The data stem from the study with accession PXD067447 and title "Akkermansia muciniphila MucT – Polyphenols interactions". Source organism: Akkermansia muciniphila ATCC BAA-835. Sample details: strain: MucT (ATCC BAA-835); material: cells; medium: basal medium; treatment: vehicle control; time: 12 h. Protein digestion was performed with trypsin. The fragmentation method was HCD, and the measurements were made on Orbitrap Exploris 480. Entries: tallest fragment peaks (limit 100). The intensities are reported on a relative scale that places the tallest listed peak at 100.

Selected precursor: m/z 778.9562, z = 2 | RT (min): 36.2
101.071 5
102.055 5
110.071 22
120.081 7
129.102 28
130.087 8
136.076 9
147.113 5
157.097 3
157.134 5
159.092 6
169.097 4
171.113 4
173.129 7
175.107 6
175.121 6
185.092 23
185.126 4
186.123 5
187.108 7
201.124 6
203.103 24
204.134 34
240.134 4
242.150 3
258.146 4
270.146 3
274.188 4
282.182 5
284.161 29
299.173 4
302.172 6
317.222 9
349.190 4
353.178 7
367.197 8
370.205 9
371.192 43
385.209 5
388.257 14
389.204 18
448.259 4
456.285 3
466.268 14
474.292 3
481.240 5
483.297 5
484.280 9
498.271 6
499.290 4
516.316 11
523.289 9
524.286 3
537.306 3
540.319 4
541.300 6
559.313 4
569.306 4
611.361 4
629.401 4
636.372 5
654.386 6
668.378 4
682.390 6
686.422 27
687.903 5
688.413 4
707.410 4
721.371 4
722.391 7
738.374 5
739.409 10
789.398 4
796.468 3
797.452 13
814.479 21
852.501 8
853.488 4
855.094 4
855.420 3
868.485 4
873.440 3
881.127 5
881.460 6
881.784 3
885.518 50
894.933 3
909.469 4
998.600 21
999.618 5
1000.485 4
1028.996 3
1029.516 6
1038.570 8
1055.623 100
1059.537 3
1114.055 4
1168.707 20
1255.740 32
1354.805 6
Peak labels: 101.071 = immonium Q | 129.102 = y1-H2O | 130.087 = y1-NH3 | 147.113 = y1 | 171.113 = int IG | 173.129 = int TV-CO | 175.107 = a2 | 185.092 = b2-H2O | 186.123 = y2-H2O | 187.108 = y2-NH3 | 201.124 = int TV | 203.103 = b2 | 204.134 = y2 | 240.134 = int SIG-H2O | 242.150 = int LQ | 258.146 = int SIG | 284.161 = b3-H2O | 299.173 = int QGL | 302.172 = b3 | 317.222 = y3 | 371.192 = b4-H2O | 388.257 = y4 | 389.204 = b4 | 484.280 = b5-H2O | 499.290 = y5-NH3 | 516.316 = y5 | 541.300 = b6-H2O | 559.313 = b6 | 629.401 = y6 | 654.386 = b7-H2O | 686.422 = y7 | 797.452 = y8-NH3 | 814.479 = y8 | 868.485 = y9-NH3 | 885.518 = y9 | 998.600 = y10 | 1055.623 = y11 | 1168.707 = y12 | 1255.740 = y13 | 1354.805 = y14
Match: TTVSIGLAQGLQAIGK, probability 99%
Mods: none
Formula: C68H121N19O22
Theoretical neutral mass: 1555.8934 Da
Error: +2.9 ppm
Intensity explained: 66%
Bonds covered: 14 of 15
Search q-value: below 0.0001
From protein: Formate--tetrahydrofolate ligase (fhs, B2UN63)
Location: 77-92
Residues whose order the peaks leave open: none